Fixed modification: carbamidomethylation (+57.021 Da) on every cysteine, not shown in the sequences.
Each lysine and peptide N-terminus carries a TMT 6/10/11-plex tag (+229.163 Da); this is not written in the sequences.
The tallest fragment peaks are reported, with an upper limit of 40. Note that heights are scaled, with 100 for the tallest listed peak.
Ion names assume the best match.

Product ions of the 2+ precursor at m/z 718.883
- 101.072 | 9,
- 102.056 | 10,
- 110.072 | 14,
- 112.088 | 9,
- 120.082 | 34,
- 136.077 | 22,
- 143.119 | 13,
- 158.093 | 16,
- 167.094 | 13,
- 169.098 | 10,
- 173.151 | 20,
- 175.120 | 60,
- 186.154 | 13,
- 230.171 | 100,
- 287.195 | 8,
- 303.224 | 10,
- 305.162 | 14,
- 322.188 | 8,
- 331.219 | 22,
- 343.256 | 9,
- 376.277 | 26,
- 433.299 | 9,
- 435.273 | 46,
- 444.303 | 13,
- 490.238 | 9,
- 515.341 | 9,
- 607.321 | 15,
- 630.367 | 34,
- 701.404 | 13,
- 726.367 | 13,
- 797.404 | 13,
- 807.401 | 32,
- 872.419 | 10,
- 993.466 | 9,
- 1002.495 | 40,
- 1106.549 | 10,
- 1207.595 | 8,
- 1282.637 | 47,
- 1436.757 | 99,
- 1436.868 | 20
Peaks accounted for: 175.12 is y1, 322.19 is y2, 435.27 is y3, 607.32 is y5, 807.40 is y7, 993.47 is y9, 1106.55 is y10, 331.22 is b1, 444.30 is b2, 515.34 is b3, 630.37 is b4, 701.40 is b5, 1002.50 is b8, 158.09 is y1-NH3, 305.16 is y2-NH3, 303.22 is a1, 1436.76 is prec, 102.06 is imm. E, 112.09 is imm. R-NH3, 120.08 is imm. F, 230.17 is tag ion
Best hit: TLADAEGDIFR
Est. probability: 99%
Not ruled out: none
Mods: only the fixed ones
Intensity explained: 68%
Bond coverage: 9 of 10
Taxon: Cupriavidus necator

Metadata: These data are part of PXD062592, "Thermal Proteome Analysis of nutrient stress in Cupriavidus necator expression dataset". Sample from Cupriavidus necator H16. Recorded for this sample: strain: H16; material: cells. Digestion protease: trypsin. The spectra were recorded on Q Exactive. Charge deconvolution was applied to those fragments whose charge was readable.